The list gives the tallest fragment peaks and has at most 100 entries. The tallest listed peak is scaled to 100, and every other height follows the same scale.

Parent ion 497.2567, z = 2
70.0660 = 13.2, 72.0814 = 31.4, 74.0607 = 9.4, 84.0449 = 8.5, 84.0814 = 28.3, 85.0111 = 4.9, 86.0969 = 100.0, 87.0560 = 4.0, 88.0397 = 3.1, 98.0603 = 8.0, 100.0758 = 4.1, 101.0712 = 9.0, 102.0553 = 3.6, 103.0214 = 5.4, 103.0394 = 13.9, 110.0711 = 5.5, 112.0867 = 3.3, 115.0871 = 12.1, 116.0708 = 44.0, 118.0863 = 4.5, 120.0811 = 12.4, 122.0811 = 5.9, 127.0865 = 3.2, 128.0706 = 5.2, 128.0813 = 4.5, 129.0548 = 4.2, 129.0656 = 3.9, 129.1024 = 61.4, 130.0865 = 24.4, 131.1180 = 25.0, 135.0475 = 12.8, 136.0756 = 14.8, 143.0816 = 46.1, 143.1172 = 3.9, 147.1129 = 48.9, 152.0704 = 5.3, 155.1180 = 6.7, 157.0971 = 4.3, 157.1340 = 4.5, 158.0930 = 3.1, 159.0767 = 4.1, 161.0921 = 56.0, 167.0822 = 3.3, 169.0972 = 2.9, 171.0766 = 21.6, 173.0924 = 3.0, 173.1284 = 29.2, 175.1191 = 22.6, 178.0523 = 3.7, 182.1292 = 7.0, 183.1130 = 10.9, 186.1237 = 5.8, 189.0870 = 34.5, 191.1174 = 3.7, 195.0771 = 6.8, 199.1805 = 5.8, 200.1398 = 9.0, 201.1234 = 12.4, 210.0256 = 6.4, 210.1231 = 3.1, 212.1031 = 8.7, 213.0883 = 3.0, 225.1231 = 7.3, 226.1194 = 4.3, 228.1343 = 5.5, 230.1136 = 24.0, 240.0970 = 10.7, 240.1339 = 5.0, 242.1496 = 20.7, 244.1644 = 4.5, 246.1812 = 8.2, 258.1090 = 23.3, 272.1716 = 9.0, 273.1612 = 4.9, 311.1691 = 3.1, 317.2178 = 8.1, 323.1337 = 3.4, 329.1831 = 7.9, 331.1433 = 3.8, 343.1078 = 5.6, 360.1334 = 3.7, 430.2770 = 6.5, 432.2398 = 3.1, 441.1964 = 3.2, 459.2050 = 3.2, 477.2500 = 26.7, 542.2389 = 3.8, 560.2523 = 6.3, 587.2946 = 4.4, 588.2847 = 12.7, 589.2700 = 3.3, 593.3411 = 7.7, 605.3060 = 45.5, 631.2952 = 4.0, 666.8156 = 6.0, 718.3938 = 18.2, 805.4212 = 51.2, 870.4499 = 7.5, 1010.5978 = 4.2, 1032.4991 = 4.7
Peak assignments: [(86.10, "Imm-L/I"), (129.10, "y1-H2O"), (161.09, "a2"), (805.42, "y7"), (147.11, "y1"), (605.31, "y5"), (189.09, "b2"), (72.08, "Imm-V"), (173.13, "int(SI-CO)"), (84.08, "Imm-K-NH3"), (477.25, "y4"), (130.09, "y1-NH3"), (258.11, "b3-H2O"), (171.08, "b2-H2O"), (242.15, "int(IQ)"), (718.39, "y6"), (588.28, "y5-NH3"), (201.12, "int(SI)"), (183.11, "int(SI-H2O)"), (74.06, "Imm-T"), (101.07, "Imm-Q"), (84.04, "Imm-Q-NH3"), (246.18, "y2"), (317.22, "y3"), (329.18, "int(SIQ)"), (331.14, "int(C(cam)AV)"), (360.13, "int(QC(cam)A)"), (459.21, "int(QC(cam)AV)"), (311.17, "int(SIQ-H2O)")]
ID: STSIQC(cam)AVK
Conf.: 99%
Modifications: carbamidomethylation on C6; Monoisotopic mass: 992.4961 Da; Error: +2.8 ppm; Explained intensity: 57%; Source protein: rRNA biogenesis protein RRP5 (RRP5, Q05022); Species: Saccharomyces cerevisiae; Measured neutral mass: 992.499 Da

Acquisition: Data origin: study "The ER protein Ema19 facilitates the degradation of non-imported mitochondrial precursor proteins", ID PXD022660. Organisms in this study: Chlamydomonas reinhardtii and Saccharomyces cerevisiae. Experimental condition: material: cell lysate; medium: full medium with 2% glucose; extract: GFP-Trap co-immunoprecipitation, on-bead tryptic digest. Peptides were generated by digestion with trypsin. Mass spectrometer used: Q Exactive HF. These are deconvoluted peaks, so an ion of higher charge, the precursor included, can appear at its 1+ m/z.